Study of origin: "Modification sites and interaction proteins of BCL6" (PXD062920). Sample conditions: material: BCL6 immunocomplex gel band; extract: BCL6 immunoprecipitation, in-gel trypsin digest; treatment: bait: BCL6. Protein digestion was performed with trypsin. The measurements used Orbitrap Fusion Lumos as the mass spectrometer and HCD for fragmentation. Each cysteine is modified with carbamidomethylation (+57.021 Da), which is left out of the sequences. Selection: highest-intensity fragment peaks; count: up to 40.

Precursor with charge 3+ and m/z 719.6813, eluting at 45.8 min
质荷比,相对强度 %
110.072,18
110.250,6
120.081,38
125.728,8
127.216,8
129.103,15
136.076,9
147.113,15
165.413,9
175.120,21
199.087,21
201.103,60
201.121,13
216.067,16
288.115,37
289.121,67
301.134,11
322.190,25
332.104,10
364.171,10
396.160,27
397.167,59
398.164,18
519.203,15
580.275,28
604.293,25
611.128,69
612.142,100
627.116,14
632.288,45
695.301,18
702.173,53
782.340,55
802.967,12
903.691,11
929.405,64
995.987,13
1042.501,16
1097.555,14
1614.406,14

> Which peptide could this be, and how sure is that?
MYSHLPVSSLLFSDEEFR
How sure: 99%

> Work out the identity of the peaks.
110.072 imm. H, 120.081 imm. F, 136.076 imm. Y, 175.120 y1, 322.190 y2, 519.203 b4, 580.275 y4, 604.293 a5, 632.288 b5, 695.301 y5, 782.340 y6, 929.405 y7, 1042.501 y8, 1097.555 b10-H2O